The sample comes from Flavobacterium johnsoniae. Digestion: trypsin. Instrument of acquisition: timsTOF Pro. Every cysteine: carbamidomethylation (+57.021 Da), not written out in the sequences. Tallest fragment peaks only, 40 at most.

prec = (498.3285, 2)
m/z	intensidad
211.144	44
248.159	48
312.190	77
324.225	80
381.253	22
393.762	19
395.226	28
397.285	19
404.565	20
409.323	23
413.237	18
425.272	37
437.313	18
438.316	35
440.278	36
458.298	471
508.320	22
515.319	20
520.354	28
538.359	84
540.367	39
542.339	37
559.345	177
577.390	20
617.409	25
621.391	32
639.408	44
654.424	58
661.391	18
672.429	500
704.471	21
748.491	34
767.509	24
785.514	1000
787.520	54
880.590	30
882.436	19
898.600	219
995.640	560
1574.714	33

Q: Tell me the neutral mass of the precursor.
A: That works out to 994.642 Da: (m/z − 1.00728) × 2.

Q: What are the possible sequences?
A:
1. PLILTPLTK [99%]

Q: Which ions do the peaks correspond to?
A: b2 at 211.144 | y2 at 248.159 | int. LTP at 312.190 | b3 at 324.225 | int. TPLT at 413.237 | b4 at 437.313 | y4 at 458.298 | b5-H2O at 520.354 | b5 at 538.359 | y5 at 559.345 | b6-H2O at 617.409 | y6-H2O at 654.424 | y6 at 672.429 | b7 at 748.491 | y7-H2O at 767.509 | y7 at 785.514 | y8-H2O at 880.590 | y8 at 898.600